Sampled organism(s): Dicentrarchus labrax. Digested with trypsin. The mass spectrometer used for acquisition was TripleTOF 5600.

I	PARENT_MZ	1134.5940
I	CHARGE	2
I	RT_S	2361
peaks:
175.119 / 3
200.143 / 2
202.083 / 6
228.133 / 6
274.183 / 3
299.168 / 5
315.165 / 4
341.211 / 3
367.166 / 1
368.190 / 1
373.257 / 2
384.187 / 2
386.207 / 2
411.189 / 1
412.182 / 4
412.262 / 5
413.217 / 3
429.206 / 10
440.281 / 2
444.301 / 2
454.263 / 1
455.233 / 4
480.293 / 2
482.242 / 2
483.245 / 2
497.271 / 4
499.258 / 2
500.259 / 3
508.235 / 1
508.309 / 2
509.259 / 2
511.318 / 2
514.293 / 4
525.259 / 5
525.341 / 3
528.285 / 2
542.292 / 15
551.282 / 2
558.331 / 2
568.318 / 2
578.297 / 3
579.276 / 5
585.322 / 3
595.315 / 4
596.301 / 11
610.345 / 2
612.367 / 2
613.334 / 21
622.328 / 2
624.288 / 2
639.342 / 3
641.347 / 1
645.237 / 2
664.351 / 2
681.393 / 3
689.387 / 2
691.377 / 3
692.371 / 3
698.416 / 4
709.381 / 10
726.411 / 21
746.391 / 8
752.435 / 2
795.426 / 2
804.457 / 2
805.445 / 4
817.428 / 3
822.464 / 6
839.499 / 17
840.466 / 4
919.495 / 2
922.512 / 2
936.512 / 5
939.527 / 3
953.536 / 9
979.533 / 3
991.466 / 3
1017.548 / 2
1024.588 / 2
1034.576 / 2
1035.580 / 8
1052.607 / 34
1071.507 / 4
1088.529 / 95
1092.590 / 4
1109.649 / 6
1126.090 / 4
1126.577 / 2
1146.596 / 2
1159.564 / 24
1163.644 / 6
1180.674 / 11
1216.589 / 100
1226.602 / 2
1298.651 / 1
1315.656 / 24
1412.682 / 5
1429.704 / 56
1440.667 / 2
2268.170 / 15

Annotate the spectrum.
y1 +R 175.119, y2 +V 274.183, y3 +V 373.257, y4 +A 444.301, y5 +N 558.331, y6 +M 689.387, y7 +G 746.391, y8 +A 817.428, y9 +C[+71.0371] 991.466, y10 +P 1088.529, y11 +A 1159.564, y12 +G 1216.589, y13 +V 1315.656, y14 +N 1429.704, b2 +SN 202.083, b3 +I 315.165, b4 +N 429.206, b5 +I 542.292, b6 +A 613.334, b7 +I 726.411, b8 +L 839.499, b9 +N 953.536, b10 +V 1052.607, b11 +G 1109.649, b12 +A 1180.674, y10-NH3 1071.507, y13-NH3 1298.651, y14-NH3 1412.682, b4-NH3 412.182, b5-NH3 525.259, b6-H2O 595.315, b6-NH3 596.301, b7-NH3 709.381, b8-NH3 822.464, b9-NH3 936.512, b10-NH3 1035.580, b11-NH3 1092.590, b12-NH3 1163.644, a7 698.416, parent-NH3^2 1126.090, internal NI 228.133, internal NIA 299.168

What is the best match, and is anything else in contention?
SNINIAILNVGAPC[+71.0371]AGMNAVVR (90%)

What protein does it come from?
ATP-dependent 6-phosphofructokinase (A0A8C4DF03), residues 435 to 456; it is shared, with other genes numbering 9.

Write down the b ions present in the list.
b2, b3, b4, b5, b6, b7, b8, b9, b10, b11 and b12.